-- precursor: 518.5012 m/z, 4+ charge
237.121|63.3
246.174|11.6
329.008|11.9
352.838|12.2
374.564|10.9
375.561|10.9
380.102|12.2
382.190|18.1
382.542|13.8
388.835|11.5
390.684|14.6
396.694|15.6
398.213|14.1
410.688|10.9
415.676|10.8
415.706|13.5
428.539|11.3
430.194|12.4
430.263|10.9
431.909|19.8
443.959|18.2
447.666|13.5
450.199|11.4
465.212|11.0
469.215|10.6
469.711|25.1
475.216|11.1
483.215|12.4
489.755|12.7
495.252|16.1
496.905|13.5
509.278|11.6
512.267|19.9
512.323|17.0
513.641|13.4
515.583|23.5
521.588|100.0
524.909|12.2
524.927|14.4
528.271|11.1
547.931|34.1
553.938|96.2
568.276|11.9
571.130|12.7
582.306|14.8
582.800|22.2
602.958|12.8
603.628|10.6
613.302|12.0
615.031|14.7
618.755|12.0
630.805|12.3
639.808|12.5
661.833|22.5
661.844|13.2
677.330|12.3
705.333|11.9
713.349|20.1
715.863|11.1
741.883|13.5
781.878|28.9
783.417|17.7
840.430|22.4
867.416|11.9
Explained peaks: y4 = 398.21 | y8 = 783.42 | y9 +G = 840.43 | y12(2+) +VSH = 582.31 | y13(2+) +D = 639.81 | y14(2+) +F = 713.35 | y15(2+) +H = 781.88 | y15(3+) = 521.59 | y16(3+) +P = 553.94 | y16(4+) = 415.71 | y17(3+) +F = 602.96 | b11(3+) = 430.19 | y13-H2O(2+) = 630.81 | a2 = 237.12 | int. FPH = 382.19
Call: TYFPHFDVSHGSAQVKGHG (99%)
Molecular formula: C94H131N27O27
Mass error: +2.4 ppm
Matched intensity: 40%
Bonds covered: 9 of 18
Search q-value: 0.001
Observed mass: 2069.976 Da
Order not shown by the fragments: T1-Y2, V8-H10, S12-V15, K16-G19

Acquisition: Source organism: Mus musculus. Experimental condition: material: plasma; extract: endogenous peptide extract. The analysis was done without digesting the sample with a protease. What were the spectra measured on? timsTOF HT.